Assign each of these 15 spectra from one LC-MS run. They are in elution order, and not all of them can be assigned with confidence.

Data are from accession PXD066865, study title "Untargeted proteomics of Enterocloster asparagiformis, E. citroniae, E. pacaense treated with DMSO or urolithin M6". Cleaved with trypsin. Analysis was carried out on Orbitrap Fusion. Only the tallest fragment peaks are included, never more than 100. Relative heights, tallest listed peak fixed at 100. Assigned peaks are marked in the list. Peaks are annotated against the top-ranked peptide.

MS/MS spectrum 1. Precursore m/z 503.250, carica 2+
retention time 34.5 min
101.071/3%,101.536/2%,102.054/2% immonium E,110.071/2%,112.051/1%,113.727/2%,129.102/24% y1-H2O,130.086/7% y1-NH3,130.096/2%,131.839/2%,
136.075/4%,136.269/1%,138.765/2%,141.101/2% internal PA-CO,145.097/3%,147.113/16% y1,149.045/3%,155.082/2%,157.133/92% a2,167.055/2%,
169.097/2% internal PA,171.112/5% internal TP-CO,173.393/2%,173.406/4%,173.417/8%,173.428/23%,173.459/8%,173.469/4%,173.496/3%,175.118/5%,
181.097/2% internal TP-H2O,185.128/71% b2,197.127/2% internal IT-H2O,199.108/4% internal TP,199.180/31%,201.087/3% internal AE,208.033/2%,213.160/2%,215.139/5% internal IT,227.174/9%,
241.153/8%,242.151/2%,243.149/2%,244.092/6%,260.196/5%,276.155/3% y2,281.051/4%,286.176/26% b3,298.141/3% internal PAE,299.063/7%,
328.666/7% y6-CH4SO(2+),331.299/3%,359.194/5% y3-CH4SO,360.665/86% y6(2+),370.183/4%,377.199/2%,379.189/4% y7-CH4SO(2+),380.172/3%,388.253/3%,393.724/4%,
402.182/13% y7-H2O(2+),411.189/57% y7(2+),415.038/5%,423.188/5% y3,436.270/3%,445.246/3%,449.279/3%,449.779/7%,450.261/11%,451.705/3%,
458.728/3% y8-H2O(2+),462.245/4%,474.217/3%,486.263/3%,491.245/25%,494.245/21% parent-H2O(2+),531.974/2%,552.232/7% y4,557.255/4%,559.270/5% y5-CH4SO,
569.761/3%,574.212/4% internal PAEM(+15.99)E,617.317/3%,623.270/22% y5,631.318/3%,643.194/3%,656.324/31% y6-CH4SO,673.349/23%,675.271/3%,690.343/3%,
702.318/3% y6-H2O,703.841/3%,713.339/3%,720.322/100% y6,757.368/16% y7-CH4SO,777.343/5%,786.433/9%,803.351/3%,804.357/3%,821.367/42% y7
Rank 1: AITPAEM(+15.99)EK, near certain
Intensity explained: 68%
Order not shown by the fragments: A1-I2

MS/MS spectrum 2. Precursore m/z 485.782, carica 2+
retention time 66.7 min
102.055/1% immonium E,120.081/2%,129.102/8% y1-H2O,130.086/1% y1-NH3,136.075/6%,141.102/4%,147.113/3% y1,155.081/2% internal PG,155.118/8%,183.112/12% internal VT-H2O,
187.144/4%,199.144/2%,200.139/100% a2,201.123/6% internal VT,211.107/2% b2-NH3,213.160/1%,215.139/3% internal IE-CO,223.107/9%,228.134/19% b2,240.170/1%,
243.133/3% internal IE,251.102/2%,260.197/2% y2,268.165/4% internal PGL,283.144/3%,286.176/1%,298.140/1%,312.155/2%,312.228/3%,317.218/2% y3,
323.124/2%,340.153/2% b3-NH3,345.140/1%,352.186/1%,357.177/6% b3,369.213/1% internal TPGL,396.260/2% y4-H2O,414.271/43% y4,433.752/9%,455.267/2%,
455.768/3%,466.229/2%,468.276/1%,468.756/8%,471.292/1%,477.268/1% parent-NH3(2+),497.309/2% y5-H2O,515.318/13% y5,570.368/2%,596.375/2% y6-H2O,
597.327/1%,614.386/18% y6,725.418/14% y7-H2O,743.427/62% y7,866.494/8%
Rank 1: NIEVTPGLK, near certain
Intensity explained: 78%
Order not shown by the fragments: N1-I2

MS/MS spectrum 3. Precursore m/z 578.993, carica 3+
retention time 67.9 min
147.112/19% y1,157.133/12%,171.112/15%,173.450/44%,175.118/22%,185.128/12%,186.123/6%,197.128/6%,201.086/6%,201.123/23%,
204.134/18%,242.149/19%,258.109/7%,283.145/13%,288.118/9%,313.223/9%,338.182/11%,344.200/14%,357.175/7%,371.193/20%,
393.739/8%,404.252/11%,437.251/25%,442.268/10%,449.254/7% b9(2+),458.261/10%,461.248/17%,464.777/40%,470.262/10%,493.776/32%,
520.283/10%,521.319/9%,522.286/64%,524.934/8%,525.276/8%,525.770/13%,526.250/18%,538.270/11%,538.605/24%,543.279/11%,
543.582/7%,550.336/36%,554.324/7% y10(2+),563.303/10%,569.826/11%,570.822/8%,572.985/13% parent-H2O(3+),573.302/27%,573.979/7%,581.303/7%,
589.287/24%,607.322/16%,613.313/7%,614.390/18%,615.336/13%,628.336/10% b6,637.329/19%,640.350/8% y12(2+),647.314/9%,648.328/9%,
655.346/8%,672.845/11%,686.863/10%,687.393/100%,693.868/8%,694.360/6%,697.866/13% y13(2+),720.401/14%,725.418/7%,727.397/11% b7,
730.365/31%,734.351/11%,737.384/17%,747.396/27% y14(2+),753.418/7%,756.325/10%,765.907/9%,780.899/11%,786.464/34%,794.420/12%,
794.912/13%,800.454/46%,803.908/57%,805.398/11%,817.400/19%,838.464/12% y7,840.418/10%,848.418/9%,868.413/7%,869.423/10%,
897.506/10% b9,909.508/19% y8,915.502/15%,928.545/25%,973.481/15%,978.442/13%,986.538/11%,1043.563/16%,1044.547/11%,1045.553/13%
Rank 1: KLVDGDVVAYKGETIK, very likely
Intensity explained: 10%
Order not shown by the fragments: K1-L2, G5-D6, Y10-I15
Probable co-eluting peptide: LGAEVHIVYR, 2+, precursor 578.83. Ions: 171.112: b2, 175.118: y1, 242.149: b3, 338.182: y2, 371.193: b4, 437.251: y3, 470.262: b5, 550.336: y4, 607.322: b6, 687.393: y5, 720.401: b7, 786.464: y6, 915.502: y7, 986.538: y8, 1043.563: y9

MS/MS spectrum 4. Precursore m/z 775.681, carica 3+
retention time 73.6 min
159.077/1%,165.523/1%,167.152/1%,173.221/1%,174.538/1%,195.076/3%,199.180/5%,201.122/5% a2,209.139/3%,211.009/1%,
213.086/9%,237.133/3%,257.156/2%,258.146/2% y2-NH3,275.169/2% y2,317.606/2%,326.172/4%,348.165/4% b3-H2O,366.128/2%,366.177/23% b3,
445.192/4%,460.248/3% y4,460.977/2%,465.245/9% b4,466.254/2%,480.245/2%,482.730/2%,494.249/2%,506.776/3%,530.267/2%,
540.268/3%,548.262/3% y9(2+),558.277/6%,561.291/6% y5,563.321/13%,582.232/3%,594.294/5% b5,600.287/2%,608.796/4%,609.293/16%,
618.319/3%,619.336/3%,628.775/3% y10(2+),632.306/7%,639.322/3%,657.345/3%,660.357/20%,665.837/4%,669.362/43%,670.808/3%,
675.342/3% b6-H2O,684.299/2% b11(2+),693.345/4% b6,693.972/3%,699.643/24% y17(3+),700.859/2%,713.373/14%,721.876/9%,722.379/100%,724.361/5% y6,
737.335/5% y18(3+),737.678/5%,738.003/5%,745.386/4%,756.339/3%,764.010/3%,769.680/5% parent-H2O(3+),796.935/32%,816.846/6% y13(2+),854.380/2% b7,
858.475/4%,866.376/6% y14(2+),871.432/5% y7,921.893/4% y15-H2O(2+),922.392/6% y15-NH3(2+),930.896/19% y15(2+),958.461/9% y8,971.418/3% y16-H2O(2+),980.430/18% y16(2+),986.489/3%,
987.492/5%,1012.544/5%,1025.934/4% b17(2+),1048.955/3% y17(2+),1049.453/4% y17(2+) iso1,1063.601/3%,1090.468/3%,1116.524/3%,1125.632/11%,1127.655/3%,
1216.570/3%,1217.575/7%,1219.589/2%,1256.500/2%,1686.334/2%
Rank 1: DIHVEVC[+58.0055]SKC[+58.0055]HSFYTGQQK, very likely

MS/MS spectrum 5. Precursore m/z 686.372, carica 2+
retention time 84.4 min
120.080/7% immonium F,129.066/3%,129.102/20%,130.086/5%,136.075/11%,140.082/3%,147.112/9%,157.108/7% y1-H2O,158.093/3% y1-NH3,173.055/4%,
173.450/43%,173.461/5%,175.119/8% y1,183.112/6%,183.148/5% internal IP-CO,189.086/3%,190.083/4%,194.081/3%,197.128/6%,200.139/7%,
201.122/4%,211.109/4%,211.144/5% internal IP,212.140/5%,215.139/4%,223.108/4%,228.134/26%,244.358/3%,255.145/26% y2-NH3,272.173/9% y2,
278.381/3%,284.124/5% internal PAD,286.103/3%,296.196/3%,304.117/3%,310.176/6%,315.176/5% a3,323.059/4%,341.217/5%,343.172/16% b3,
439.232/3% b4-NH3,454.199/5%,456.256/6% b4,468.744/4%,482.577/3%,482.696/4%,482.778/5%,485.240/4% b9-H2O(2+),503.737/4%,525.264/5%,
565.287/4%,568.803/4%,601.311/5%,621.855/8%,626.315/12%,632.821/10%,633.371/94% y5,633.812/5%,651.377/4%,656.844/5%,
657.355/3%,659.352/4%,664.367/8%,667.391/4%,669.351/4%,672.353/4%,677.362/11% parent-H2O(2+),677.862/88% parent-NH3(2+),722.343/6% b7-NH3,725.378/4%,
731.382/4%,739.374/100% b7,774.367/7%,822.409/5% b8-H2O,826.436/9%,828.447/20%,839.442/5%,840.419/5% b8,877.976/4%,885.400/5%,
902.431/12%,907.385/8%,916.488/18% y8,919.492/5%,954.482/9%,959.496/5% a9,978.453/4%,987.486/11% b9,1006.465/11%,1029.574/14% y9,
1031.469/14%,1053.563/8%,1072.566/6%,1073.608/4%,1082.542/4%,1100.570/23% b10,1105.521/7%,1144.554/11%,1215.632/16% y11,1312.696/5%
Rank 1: RGEIPADTFLPR, near certain
Intensity explained: 51%
Order not shown by the fragments: G2-E3, P5-D7
Probable co-eluting peptide: AGSDERYQVVQTVTGGYTK, 3+, precursor 687.01. Ions: 129.066: b2, 147.112: y1, 525.264: y5, 626.315: y6, 725.378: y7, 907.385: b8, 954.482: y9, 1053.563: y10, 1105.521: b10

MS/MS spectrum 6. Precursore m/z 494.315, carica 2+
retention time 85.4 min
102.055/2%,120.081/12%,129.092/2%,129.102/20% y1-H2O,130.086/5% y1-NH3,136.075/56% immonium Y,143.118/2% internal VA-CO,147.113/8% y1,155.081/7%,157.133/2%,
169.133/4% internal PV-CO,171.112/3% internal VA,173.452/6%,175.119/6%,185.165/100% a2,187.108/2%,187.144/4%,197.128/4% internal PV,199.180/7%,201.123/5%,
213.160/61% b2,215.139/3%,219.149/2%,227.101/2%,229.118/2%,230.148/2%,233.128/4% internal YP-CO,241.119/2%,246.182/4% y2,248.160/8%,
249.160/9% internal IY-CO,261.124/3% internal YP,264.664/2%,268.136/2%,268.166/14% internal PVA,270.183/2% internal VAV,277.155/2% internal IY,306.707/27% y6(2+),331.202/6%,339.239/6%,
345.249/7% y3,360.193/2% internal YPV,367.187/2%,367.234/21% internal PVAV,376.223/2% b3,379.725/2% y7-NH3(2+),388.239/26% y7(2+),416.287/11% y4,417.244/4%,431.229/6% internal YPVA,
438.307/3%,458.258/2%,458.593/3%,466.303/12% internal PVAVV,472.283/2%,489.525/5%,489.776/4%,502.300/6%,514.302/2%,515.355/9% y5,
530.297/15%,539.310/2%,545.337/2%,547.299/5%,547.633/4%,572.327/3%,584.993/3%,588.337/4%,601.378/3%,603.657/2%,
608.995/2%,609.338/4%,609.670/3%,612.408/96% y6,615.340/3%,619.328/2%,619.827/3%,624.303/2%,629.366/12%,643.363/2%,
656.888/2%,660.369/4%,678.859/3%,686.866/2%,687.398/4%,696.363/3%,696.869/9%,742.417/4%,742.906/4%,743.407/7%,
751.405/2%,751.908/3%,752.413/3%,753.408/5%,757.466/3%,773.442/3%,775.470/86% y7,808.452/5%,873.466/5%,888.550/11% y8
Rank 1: VIYPVAVVK, likely; else VLYPVAVVK, long shot
The I/L forms fit the peaks equally well.

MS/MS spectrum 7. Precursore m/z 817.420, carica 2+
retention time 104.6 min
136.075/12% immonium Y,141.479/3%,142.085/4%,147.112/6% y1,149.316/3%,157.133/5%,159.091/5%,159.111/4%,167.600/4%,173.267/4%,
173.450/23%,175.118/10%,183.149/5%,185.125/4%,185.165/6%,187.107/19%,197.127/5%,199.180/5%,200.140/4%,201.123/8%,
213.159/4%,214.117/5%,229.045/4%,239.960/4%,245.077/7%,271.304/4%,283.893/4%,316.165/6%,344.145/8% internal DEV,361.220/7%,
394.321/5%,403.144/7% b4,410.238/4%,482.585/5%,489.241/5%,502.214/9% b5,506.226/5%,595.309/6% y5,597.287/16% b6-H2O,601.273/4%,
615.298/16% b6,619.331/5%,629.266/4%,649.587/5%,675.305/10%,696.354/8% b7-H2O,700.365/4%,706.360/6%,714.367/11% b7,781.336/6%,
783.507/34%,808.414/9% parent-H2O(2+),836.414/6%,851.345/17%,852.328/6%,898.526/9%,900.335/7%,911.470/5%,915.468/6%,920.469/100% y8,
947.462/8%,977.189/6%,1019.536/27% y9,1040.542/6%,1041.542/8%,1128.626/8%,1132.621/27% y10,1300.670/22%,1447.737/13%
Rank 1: GTDEVLVPIDGEYVK, very likely
Intensity explained: 40%
Order not shown by the fragments: G1-E4, P8-D10, G11-V14

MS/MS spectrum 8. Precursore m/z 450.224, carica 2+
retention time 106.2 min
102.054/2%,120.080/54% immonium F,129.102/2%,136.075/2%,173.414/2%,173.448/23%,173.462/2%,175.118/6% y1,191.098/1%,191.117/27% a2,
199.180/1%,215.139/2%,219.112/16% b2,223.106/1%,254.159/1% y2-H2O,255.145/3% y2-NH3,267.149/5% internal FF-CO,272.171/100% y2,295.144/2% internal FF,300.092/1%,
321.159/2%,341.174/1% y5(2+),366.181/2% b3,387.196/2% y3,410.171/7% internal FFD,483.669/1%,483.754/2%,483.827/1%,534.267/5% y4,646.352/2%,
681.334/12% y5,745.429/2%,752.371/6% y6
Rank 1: FAFFDPR, near certain
Intensity explained: 83%
Order not shown by the fragments: none

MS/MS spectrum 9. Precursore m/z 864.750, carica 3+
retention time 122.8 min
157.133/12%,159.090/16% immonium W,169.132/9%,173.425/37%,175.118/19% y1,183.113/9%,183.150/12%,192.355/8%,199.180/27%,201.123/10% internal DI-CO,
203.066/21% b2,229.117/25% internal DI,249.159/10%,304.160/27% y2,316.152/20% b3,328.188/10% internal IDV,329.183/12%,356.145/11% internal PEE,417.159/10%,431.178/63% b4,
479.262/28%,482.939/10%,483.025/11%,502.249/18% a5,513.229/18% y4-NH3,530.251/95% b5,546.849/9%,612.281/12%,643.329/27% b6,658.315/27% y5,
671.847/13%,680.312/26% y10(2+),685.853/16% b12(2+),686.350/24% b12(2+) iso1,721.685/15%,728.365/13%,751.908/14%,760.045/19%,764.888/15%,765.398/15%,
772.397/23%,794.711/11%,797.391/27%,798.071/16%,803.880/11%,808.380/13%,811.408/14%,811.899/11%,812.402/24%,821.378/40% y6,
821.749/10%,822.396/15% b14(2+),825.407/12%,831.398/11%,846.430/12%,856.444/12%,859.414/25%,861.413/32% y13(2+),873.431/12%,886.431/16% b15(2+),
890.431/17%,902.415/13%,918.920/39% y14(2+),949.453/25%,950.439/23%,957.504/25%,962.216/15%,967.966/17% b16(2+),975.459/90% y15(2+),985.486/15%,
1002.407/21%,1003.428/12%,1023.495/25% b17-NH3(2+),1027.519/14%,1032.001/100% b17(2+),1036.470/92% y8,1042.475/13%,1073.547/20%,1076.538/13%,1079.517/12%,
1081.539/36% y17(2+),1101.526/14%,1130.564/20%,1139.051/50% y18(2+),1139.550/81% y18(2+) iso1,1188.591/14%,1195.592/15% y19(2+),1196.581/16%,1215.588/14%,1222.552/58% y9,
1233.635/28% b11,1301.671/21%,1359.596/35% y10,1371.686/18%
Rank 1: SDIDVLLDKYAHWSQYQPEER, near certain
Intensity explained: 58%
Order not shown by the fragments: S1-D2, K9-A11, P18-E19

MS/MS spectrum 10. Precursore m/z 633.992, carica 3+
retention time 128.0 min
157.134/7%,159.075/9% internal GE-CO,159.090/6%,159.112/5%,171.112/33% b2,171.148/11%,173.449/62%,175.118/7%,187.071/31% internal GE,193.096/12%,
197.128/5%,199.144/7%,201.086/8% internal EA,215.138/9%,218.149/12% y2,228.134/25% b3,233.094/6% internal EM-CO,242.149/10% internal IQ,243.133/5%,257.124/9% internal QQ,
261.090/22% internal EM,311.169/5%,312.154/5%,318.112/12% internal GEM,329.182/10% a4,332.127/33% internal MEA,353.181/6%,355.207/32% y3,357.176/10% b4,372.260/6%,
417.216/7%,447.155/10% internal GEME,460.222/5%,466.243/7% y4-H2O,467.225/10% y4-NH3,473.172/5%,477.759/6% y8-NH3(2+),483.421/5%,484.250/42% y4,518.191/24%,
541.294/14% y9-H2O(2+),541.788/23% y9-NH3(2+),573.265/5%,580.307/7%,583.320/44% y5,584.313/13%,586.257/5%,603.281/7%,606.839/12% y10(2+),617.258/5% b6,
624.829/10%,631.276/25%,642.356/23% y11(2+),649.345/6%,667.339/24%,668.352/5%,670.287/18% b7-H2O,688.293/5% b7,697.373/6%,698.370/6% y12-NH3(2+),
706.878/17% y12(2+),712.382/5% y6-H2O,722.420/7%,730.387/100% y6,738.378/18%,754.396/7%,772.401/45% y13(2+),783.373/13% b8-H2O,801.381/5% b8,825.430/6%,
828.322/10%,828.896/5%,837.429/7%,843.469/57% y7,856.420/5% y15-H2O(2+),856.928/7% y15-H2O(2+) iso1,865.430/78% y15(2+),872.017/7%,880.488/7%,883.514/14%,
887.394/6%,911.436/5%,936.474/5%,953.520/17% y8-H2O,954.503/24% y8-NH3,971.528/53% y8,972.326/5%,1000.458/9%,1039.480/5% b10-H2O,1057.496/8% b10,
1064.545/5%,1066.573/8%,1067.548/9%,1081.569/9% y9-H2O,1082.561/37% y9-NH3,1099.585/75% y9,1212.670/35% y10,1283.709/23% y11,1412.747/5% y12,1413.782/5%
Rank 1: GLGEMEAIQQLFVEHAK, near certain
Intensity explained: 71%
Order not shown by the fragments: G1-L2, A16-K17

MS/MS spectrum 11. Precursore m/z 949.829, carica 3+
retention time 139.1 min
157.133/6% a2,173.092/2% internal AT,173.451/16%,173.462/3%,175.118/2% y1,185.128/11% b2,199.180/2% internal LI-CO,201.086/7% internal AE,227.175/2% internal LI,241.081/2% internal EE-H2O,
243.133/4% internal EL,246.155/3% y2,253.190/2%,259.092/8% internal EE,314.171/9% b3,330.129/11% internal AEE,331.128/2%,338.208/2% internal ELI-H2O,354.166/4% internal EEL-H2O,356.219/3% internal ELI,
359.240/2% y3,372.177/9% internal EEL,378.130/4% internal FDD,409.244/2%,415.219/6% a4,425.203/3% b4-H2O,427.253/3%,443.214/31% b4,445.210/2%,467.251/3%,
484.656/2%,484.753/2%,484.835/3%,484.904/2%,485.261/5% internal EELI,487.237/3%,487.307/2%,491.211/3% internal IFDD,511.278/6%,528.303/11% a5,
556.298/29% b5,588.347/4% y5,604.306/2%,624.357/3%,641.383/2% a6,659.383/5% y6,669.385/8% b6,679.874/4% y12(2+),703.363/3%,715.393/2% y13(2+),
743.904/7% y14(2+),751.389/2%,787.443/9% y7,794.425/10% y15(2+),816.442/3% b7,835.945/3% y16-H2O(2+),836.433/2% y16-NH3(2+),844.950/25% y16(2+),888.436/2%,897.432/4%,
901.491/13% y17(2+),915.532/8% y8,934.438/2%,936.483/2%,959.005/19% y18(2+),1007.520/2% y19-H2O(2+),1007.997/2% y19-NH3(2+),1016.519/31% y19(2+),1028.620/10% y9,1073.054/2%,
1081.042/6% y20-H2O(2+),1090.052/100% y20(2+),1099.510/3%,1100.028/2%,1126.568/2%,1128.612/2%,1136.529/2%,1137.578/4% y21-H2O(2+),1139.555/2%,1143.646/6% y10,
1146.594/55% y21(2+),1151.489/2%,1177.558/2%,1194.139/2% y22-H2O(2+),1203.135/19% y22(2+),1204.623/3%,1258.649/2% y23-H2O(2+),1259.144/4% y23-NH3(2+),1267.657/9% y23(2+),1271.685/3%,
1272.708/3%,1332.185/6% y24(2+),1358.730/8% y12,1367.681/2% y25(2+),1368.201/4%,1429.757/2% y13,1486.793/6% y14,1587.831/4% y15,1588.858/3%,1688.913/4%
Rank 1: IAEELIFDDITTGASQDIKQATQIAR, near certain
Intensity explained: 84%
Order not shown by the fragments: S15-Q16, T22-Q23

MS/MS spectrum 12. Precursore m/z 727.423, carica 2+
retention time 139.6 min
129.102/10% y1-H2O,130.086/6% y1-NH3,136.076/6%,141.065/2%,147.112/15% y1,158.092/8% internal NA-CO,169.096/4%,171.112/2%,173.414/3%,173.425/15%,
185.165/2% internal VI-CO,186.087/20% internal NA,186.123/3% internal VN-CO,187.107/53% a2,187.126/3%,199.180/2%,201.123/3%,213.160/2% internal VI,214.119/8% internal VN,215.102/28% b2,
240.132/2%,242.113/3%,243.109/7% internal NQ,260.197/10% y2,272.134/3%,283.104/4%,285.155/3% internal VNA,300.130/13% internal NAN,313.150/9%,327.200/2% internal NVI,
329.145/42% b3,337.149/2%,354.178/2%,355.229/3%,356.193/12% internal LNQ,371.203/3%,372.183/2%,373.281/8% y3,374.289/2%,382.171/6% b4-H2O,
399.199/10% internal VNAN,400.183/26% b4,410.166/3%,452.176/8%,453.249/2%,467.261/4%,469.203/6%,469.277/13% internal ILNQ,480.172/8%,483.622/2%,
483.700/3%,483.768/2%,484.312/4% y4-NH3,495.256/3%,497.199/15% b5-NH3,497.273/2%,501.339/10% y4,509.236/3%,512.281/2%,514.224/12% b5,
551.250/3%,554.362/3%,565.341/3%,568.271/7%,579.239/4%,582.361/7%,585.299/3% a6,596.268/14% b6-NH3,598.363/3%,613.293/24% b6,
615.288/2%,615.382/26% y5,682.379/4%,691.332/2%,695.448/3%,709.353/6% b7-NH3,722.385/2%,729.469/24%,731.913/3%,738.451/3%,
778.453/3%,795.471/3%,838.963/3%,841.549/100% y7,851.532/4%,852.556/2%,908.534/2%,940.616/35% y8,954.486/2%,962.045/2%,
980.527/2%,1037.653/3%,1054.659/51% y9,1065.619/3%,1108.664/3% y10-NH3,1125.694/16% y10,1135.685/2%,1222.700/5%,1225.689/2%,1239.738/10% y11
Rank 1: DVNANVILNQLLK, near certain
Intensity explained: 73%
Order not shown by the fragments: D1-V2

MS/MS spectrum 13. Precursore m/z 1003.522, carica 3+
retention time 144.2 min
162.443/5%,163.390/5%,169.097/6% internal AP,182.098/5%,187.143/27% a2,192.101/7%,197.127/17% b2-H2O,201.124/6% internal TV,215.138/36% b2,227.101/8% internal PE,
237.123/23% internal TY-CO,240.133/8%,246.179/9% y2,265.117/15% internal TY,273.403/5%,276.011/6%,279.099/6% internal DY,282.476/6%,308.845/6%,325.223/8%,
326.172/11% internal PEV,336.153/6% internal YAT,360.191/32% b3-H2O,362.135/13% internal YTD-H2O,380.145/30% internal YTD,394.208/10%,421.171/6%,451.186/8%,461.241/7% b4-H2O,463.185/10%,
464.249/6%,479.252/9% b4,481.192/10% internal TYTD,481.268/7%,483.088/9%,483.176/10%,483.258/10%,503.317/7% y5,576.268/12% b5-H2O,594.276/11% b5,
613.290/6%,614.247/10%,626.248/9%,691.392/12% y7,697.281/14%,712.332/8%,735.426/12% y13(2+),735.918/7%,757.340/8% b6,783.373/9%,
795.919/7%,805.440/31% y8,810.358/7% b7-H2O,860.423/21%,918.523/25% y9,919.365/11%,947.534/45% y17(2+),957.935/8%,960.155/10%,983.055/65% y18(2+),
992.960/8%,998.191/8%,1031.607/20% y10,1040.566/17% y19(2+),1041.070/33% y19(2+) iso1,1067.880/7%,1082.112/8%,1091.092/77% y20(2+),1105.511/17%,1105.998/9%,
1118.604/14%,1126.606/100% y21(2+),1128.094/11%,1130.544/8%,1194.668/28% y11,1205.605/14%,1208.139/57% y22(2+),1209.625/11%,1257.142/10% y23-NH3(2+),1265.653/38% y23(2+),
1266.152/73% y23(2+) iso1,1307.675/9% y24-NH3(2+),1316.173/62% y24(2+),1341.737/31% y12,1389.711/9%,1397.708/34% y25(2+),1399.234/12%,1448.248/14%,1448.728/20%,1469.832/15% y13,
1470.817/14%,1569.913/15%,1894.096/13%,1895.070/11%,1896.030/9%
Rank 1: ITYTDYATDAPEVVKFYLLNTSGTVVK, near certain
Intensity explained: 69%
Order not shown by the fragments: I1-T2, P11-V14, T21-S22, G23-V25, V26-K27

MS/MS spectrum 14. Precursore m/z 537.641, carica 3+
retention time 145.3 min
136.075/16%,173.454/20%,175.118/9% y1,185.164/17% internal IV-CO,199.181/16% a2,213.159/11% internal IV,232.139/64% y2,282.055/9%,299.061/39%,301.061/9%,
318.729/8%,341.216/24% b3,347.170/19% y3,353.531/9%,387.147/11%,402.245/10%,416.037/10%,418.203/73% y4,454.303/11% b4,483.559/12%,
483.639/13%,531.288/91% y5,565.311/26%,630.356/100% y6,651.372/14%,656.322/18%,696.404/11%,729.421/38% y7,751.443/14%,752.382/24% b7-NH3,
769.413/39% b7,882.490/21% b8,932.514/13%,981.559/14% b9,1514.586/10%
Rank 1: ILNIADEIVVIADGR, near certain
Intensity explained: 68%
Order not shown by the fragments: I1-N3, A5-E7

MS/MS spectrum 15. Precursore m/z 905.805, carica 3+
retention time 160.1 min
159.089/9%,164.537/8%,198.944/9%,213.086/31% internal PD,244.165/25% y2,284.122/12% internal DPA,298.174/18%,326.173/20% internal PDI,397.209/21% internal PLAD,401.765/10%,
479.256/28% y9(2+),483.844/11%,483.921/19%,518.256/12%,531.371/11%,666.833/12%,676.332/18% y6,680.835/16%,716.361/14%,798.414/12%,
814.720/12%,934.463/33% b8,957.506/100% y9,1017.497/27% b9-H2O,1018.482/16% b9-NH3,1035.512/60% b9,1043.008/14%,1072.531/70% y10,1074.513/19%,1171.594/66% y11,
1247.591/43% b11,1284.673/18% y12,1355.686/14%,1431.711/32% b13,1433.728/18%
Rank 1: YPLADFNITPDIAIVDPALAETMPK, very likely; else PYLADFNITPDIAIVDPALAETMPK, long shot
The order of two neighbouring residues is in doubt.
Intensity explained: 72%
Order not shown by the fragments: Y1-I8, P10-D11, I12-A13, P17-L19, A20-M23, P24-K25